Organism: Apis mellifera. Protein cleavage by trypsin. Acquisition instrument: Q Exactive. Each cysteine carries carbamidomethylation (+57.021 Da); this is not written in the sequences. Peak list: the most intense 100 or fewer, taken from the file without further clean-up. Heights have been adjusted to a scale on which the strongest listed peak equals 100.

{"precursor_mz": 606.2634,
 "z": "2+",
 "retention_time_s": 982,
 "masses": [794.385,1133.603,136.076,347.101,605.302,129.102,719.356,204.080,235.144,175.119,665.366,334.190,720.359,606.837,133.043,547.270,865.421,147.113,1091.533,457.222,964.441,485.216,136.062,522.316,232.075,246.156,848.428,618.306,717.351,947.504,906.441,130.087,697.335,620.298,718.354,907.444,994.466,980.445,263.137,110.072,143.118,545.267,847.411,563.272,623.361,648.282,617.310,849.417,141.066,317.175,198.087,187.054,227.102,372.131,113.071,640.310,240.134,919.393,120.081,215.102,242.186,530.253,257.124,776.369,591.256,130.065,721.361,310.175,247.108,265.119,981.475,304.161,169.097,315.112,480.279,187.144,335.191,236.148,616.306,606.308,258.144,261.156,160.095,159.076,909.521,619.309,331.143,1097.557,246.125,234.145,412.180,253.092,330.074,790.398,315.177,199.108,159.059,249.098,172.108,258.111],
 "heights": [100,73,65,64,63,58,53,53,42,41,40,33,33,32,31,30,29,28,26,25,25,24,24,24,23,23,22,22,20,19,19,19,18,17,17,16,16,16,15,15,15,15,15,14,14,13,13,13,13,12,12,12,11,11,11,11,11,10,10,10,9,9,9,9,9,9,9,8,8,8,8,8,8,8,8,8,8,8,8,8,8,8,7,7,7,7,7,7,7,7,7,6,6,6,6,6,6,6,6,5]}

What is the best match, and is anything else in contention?
CADAPGCGLYK [0.99]

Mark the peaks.
y7 = 794.385, imm Y = 136.076, b3 = 347.101, y1-H2O = 129.102, a2 = 204.080, a1 = 133.043, y8 = 865.421, y1 = 147.113, internal PGCGL = 485.216, b2 = 232.075, y1-NH3 = 130.087, y6 = 697.335, y9 = 980.445, internal PGCGLY = 648.282, internal PGCG = 372.131, y5 = 640.310, y2 = 310.175, internal PGC = 315.112, y4 = 480.279, internal CGL = 331.143

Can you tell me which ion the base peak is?
m/z 794.385 is identified as y7, representing the last 7 residues (PGCGLYK), charge 1+.

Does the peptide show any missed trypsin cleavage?
Missed cleavages: none.

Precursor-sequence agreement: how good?
The m/z should be 606.2628 in theory, so the error is +1.0 ppm.

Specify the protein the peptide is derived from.
Calnexin isoform X1 (552528, A0A7M7GL57), residues 341 to 351.